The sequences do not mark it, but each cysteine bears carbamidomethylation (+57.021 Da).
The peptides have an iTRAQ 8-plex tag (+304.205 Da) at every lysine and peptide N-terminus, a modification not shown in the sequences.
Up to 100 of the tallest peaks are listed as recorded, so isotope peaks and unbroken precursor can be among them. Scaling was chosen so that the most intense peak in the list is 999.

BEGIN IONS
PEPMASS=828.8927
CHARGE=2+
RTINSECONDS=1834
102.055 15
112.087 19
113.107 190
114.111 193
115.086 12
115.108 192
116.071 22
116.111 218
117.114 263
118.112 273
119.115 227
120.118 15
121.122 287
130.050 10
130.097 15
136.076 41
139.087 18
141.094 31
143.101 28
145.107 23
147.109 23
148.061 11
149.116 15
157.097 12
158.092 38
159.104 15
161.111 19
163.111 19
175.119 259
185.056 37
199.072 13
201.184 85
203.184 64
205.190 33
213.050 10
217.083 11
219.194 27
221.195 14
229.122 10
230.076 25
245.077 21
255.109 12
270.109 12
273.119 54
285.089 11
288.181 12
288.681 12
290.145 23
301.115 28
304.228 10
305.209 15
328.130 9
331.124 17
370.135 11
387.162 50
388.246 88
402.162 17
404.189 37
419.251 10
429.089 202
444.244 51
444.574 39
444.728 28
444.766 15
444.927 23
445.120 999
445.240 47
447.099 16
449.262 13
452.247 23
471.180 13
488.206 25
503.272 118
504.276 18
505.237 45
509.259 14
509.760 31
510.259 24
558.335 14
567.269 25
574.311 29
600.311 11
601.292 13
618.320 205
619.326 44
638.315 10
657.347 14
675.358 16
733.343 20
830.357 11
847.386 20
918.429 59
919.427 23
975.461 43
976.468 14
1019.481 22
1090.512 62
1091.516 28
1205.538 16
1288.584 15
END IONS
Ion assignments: 112.09: imm R-NH3, 113.11: tag reporter, 114.11: tag reporter, 115.11: tag reporter, 116.11: tag reporter, 117.11: tag reporter, 118.11: tag reporter, 119.12: tag reporter, 120.12: tag reporter, 121.12: tag reporter, 158.09: y1-NH3, 175.12: y1, 273.12: y2-NH3, 290.15: y2, 301.12: internal-AND, 305.21: whole tag, 331.12: internal-TND, 387.16: y3-NH3, 402.16: internal-TAND, 404.19: y3, 452.25: b1, 488.21: y4-NH3, 503.27: b2-CH4SO, 504.28: b2-CH4SO isotope, 505.24: y4, 567.27: b2, 574.31: b3-CH4SO, 600.31: y5-H2O, 601.29: y5-NH3, 618.32: y5, 619.33: y5 isotope, 638.32: b3, 675.36: b4-CH4SO, 733.34: y6, 847.39: y7, 918.43: y8, 919.43: y8 isotope, 975.46: b7-CH4SO, 976.47: b7-CH4SO isotope, 1019.48: y9, 1090.51: y10, 1091.52: y10 isotope, 1205.54: y11
Best hit: M(+15.99)DATANDITNDR
Confidence: 99%
Runners-up: none
Molecular formula: C58[13C]7H109N20[15N]O27S
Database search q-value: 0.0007
Measured neutral mass: 1655.771 Da

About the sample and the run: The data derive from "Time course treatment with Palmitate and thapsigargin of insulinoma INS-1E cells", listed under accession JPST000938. Sample origin: Rattus rattus. Sample details: material: INS-1E insulinoma cells; strain: INS-1E. Protein digestion was performed with trypsin. The mass spectrometer used was LTQ Orbitrap Velos, with HCD as the fragmentation method.